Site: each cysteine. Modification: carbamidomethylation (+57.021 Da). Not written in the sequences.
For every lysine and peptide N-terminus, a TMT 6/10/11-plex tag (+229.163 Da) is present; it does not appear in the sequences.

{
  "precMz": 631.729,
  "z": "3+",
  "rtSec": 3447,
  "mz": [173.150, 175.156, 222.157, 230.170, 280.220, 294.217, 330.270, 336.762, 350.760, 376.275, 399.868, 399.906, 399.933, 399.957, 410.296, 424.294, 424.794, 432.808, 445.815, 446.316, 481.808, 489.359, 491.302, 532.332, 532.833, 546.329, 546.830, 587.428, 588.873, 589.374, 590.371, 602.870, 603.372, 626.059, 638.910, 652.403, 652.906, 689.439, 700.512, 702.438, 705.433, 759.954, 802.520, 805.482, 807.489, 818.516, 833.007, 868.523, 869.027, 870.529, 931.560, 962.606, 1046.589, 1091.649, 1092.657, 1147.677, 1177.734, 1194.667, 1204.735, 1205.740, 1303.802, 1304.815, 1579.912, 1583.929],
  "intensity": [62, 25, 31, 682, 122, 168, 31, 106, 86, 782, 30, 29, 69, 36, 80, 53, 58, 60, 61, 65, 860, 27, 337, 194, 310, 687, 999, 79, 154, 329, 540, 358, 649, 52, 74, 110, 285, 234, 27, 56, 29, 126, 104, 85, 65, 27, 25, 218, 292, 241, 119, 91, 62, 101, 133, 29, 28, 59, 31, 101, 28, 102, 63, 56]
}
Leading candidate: KLFDELVVDK - 99%
Modified residues: only the fixed ones
Matched intensity: 51%
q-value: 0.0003
Stretches of unproven order: none
Peak assignments: 481.808 -> b4²⁺, 376.275 -> y1, 546.329 -> b5²⁺, 230.170 -> cleaved tag, 590.371 -> y3, 602.870 -> b6²⁺, 491.302 -> y2, 689.439 -> y4, 294.217 -> b1²⁺, 1092.657 -> b5 13C, 931.560 -> y6, 652.403 -> b7²⁺, 802.520 -> y5, 1091.649 -> b5, 962.606 -> b4, 350.760 -> b2²⁺, 587.428 -> b1, 1046.589 -> y7, 424.794 -> b3²⁺ 13C, 424.294 -> b3²⁺, 1204.735 -> b6, 1303.802 -> b7, 700.512 -> b2

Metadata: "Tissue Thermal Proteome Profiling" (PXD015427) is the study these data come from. Species sampled: Rattus norvegicus. enzyme=trypsin. Acquisition details: instrument Q Exactive, fragmentation HCD.